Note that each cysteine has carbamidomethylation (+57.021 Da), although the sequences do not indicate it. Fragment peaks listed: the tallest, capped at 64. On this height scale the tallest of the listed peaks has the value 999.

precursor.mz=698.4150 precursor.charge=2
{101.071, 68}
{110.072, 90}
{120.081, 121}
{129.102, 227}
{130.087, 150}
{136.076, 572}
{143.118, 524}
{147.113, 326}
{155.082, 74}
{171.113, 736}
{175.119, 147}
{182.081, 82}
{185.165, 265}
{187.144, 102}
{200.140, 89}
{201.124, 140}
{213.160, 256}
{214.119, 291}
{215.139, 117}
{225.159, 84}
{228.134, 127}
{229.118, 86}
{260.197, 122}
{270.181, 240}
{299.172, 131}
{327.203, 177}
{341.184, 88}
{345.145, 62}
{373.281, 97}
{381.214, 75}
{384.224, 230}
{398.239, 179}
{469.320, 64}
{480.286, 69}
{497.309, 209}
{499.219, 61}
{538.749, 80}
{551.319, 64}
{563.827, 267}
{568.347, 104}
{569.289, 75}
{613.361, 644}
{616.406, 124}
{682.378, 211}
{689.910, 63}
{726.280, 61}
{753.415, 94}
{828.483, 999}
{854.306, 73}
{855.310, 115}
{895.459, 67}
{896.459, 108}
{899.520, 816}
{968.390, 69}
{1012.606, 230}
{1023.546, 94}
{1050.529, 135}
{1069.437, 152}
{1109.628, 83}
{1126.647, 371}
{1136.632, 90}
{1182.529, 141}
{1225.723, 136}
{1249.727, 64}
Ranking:
1) AVVNLAPDKDLLK [0.99]
Explained intensity: 71%
Bond coverage: 9 of 12
Residues whose order the peaks leave open: A1-V2, P7-D8, K9-D10
Marked peaks: 129.102 is y1-H2O+; 130.087 is y1-NH3+; 143.118 is a2+; 147.113 is y1+; 171.113 is b2+; 200.140 is int(NL-CO); 201.124 is int(DL-CO); 214.119 is int(VN); 228.134 is int(NL); 229.118 is int(DL); 260.197 is y2+; 270.181 is b3+; 299.172 is int(NLA); 327.203 is int(VNL); 341.184 is int(PDK); 373.281 is y3+; 384.224 is b4+; 398.239 is int(VNLA); 480.286 is b5-NH3+; 497.309 is b5+; 551.319 is b6-NH3+; 563.827 is y10++; 568.347 is b6+; 613.361 is y11++; 616.406 is y5+; 682.378 is int(PDKDLL); 828.483 is y7+; 899.520 is y8+; 1012.606 is y9+; 1023.546 is b10+; 1109.628 is y10-NH3+; 1126.647 is y10+; 1136.632 is b11+; 1225.723 is y11+; 1249.727 is b12+

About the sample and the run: Sample details: organism: Synechococcus; treatment: cyanophage infection. Enzyme used for proteolysis: trypsin. The mass spectrometer used was Q Exactive, with HCD as the fragmentation method.